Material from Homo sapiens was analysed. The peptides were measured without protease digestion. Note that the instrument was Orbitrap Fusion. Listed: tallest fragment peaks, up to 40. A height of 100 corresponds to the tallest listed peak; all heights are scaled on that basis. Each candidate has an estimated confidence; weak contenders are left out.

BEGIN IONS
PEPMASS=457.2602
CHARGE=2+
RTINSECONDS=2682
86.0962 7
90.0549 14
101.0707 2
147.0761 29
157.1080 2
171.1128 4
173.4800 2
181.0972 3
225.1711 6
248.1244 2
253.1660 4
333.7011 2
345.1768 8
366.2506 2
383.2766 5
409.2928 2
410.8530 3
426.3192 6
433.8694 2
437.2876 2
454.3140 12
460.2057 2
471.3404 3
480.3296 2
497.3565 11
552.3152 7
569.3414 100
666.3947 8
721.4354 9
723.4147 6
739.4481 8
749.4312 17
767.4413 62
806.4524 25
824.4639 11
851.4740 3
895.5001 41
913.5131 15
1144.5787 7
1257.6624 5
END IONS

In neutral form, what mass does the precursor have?
Using (m/z − 1.00728) × 2, the mass is 912.506 Da.

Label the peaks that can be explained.
90.0549	y1 +A
147.0761	y2 +G
248.1244	y3 +T
345.1768	y4 +P
460.2057	y5 +D
383.2766	b3 +RLL
454.3140	b4 +A
569.3414	b5 +D
666.3947	b6 +P
333.7011	b6²⁺
767.4413	b7 +T
824.4639	b8 +G
253.1660	b2-NH3
366.2506	b3-NH3
437.2876	b4-NH3
552.3152	b5-NH3
749.4312	b7-H2O
806.4524	b8-H2O
426.3192	a4
739.4481	a7
913.5131	precursor
86.0962	imm(L/I)

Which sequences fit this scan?
* RLLADPTGA: 99%